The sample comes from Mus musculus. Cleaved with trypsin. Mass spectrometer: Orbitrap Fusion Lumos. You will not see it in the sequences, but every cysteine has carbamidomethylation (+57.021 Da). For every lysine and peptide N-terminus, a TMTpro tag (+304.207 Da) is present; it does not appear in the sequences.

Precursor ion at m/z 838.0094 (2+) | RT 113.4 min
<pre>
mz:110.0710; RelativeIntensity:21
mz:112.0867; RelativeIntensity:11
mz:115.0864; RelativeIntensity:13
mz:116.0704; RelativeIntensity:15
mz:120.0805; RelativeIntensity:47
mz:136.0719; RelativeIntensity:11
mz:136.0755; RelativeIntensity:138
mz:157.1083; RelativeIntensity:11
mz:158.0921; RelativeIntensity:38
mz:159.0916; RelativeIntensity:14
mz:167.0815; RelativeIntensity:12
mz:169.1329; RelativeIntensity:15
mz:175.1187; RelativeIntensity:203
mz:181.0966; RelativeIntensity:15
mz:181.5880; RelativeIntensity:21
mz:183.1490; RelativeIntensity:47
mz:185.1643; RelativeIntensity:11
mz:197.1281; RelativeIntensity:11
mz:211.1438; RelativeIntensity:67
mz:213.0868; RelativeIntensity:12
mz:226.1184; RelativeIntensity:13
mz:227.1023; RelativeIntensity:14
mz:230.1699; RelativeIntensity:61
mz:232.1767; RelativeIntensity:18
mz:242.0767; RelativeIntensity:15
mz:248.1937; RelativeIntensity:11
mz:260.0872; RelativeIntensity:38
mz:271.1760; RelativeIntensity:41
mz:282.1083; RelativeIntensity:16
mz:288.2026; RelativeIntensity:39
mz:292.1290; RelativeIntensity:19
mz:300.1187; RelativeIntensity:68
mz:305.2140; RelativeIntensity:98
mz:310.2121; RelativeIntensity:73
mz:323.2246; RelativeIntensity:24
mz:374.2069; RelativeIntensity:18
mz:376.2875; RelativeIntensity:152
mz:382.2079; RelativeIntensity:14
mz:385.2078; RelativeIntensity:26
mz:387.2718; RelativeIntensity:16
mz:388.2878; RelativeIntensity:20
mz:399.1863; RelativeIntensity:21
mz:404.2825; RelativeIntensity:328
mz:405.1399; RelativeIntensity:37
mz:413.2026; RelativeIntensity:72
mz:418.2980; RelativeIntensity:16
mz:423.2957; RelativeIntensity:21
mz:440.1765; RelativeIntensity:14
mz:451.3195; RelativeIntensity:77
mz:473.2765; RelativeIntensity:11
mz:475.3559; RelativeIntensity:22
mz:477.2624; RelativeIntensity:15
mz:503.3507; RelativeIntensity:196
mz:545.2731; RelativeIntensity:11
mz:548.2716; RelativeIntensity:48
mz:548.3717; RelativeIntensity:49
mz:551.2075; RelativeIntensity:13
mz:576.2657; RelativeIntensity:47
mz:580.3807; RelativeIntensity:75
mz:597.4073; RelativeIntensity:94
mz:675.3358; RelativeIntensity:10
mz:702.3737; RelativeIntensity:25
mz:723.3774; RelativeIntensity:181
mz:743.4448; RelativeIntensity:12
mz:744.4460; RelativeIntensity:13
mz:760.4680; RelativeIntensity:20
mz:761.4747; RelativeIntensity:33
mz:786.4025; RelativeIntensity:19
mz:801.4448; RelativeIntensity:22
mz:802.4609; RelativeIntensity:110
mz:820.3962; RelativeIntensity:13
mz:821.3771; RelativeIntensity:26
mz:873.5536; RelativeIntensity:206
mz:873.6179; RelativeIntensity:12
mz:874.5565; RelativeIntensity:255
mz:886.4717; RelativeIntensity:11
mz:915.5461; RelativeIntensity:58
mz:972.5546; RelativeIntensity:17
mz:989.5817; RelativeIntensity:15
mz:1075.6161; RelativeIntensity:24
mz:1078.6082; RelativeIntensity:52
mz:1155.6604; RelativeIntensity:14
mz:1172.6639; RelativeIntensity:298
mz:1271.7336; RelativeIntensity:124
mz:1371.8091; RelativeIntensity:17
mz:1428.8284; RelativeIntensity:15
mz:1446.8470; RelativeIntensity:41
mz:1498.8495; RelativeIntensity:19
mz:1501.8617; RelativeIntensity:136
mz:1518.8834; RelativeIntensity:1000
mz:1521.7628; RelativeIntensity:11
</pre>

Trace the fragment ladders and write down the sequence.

Neutral mass 1674.004 Da (precursor m/z 838.0094, 2+).

With water plus a proton (19.018) as the starting point, the y ladder from the C-terminus reads:
y1 175.1187: +156.1009 = R
y2 288.2026: +113.0839 = L/I
y3 387.2718: +99.0692 = V
y5 597.4073: +210.1355 = a gap that fits L/I + P (order open)
y6 760.4680: +163.0607 = Y
y7 873.5536: +113.0856 = L/I
y9 1075.6161: +202.0625 = a gap that fits A + M, or D + S (order open)
y10 1172.6639: +97.0478 = P
y11 1271.7336: +99.0697 = V
Difference between MH+ and the last y ion: 403.28 = V with the terminal +304.21

b series, N-terminal residue first, counted from a proton (1.007):
b1 404.2825: +403.2752 = V with the terminal +304.21
b2 503.3507: +99.0682 = V
b ion 802.4609: +299.1102 = a stretch that the mass alone does not identify
b ion 915.5461: +113.0852 = L/I
b ion 1078.6082: +163.0621 = Y

So far the sequence reads VVP{202.0625}LY{210.1355}VLR, with masses in place of the unread parts. L stands for leucine or isoleucine, which have the same mass.

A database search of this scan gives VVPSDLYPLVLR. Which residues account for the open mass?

202.0625: SD, 202.059 by calculation
210.1355: PL, 210.137 by calculation
Peptide mass: 1674.004 Da (calculated).

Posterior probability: 99%
Assigned peaks: 112.09 R-NH3 immonium | 136.08 Y immonium | 157.11 y1-H2O | 158.09 y1-NH3 | 169.13 internal VP-CO | 175.12 y1 | 183.15 internal PL-CO | 197.13 internal VP | 211.14 internal PL | 271.18 y2-NH3 | 282.11 internal PSD-H2O | 288.20 y2 | 300.12 internal PSD | 305.21 cleaved tag | 310.21 internal PLV | 374.21 internal LYP | 376.29 a1 | 387.27 y3 | 399.19 internal VPSD | 404.28 b1 | 413.20 internal PSDL | 423.30 internal PLVL | 473.28 internal YPLV | 475.36 a2 | 503.35 b2 | 576.27 internal PSDLY | 580.38 y5-NH3 | 597.41 y5 | 743.44 y6-NH3 | 760.47 y6 | 802.46 b5 | 873.55 y7 | 915.55 b6 | 1075.62 y9 | 1078.61 b7 | 1172.66 y10 | 1271.73 y11